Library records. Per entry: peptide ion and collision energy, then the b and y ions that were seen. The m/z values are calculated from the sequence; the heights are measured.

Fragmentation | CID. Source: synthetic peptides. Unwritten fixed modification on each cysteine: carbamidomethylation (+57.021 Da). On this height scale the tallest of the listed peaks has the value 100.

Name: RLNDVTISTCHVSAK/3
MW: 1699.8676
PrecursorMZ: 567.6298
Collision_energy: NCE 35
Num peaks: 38
202.629 1 y(4)++
218.150 5 y(2)
270.192 3 b(2)
271.158 4 y(5)++
299.669 4 b(5)++
305.182 18 y(3)
350.193 17 b(6)++
351.174 8 y(6)++
384.235 8 b(3)
401.697 16 y(7)++
404.250 14 y(4)
406.735 10 b(7)++
445.213 45 y(8)++
450.251 14 b(8)++
499.262 48 b(4)
500.775 16 b(9)++
501.755 31 y(9)++
541.309 36 y(5)
552.279 44 y(10)++
598.331 38 b(5)
601.814 21 y(11)++
649.320 32 b(11)++
659.327 9 y(12)++
698.854 26 b(12)++
699.378 100 b(6)
701.340 39 y(6)
716.348 3 y(13)++
742.370 38 b(13)++
772.891 6 y(14)++
777.888 27 b(14)++
802.388 53 y(7)
812.462 43 b(7)
889.420 90 y(8)
899.495 12 b(8)
1000.542 3 b(9)
1002.504 17 y(9)
1103.551 4 y(10)
1160.573 3 b(10)

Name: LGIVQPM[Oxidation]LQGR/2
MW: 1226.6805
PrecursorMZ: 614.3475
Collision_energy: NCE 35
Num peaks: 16
232.140 3 y(2)
284.197 13 b(3)
359.189 4 y(6)++
360.199 3 y(3)
383.265 11 b(4)
423.219 3 y(7)++
473.283 10 y(4)
511.324 25 b(5)
529.295 5 y(9)++
557.805 2 y(10)++
717.371 100 y(6)
755.412 1 b(7)
845.430 36 y(7)
868.496 2 b(8)
944.498 10 y(8)
996.555 3 b(9)

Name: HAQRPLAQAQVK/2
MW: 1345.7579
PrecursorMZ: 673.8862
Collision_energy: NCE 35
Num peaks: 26
209.103 4 b(2)
246.181 4 y(2)
337.162 2 b(3)
374.240 3 y(3)
387.722 1 b(7)++
445.277 7 y(4)
451.751 7 b(8)++
487.270 10 b(9)++
493.263 10 b(4)
551.299 100 b(10)++
569.838 4 y(10)++
573.336 5 y(5)
590.316 2 b(5)
600.833 62 b(11)++
605.357 7 y(11)++
644.373 7 y(6)
703.400 6 b(6)
774.437 8 b(7)
854.509 12 y(8)
902.495 11 b(8)
973.533 11 b(9)
1010.611 4 y(9)
1101.591 16 b(10)
1138.669 4 y(10)
1200.660 4 b(11)
1209.706 2 y(11)

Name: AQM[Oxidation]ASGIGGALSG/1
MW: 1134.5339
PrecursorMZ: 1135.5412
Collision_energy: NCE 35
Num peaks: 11
562.229 4 b(6)
574.320 4 y(7)
631.341 11 y(8)
675.313 30 b(7)
718.373 12 y(9)
732.334 12 b(8)
789.410 16 y(10)
860.393 46 b(10)
936.445 14 y(11)
973.477 100 b(11)
1060.509 75 b(12)

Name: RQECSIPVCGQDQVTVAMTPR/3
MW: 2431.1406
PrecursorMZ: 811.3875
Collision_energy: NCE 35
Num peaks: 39
272.172 7 y(2)
373.219 16 y(3)
414.210 2 b(3)
436.208 2 b(7)++
485.742 3 b(8)++
504.260 10 y(4)
559.287 1 y(10)++
565.758 2 b(9)++
574.240 2 b(4)
575.297 32 y(5)
623.316 2 y(11)++
651.827 3 y(12)++
658.298 3 b(11)++
661.272 2 b(5)
674.365 10 y(6)
715.811 3 b(12)++
731.842 11 y(13)++
774.356 66 b(6)
775.413 53 y(7)
779.840 10 b(13)++
781.377 4 y(14)++
829.903 100 y(15)++
871.409 5 b(7)
874.482 9 y(8)
879.898 6 b(15)++
886.445 2 y(16)++
929.961 26 y(17)++
964.951 24 b(17)++
970.477 9 b(8)
1002.540 6 y(9)
1030.472 42 b(18)++
1074.498 1 y(19)++
1080.995 26 b(19)++
1117.567 5 y(10)
1130.508 6 b(9)
1187.530 2 b(10)
1302.647 4 y(12)
1315.588 2 b(11)
1462.678 1 y(13)